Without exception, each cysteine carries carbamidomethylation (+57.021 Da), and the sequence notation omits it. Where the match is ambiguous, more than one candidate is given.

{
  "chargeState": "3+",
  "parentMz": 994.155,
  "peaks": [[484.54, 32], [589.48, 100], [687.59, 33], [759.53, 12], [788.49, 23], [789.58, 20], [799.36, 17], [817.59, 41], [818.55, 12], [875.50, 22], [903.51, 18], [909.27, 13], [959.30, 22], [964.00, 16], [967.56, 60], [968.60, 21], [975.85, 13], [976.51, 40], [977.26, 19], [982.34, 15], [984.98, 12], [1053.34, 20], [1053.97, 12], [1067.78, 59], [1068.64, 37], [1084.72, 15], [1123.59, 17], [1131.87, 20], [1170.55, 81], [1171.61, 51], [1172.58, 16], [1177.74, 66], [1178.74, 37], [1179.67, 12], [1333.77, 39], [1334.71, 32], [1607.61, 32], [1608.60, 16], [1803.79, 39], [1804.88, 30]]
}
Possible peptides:
#1 TM[Oxidation]LEDLGVEDDDEEPVPLPNVNAAILR: tentative
Neutral mass: 2979.443 Da
Ions assigned: 589.48 -> y11^2, 1177.74 -> y11, 967.56 -> y9, 976.51 -> a9, 1803.79 -> b16, 1178.74 -> y11 13C, 687.59 -> y13^2, 484.54 -> y9^2, 1607.61 -> b14, 1804.88 -> b16 13C, 875.50 -> b8, 968.60 -> y9 13C, 1053.34 -> y19^2, 1131.87 -> y21^2, 1608.60 -> b14 13C

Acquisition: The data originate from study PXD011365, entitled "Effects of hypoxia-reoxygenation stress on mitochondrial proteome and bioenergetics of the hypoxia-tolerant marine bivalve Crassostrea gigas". Biological source: Magallana gigas. The protein sample was treated with trypsin for digestion. Fragment masses are of low resolution, good to about 0.5 m/z.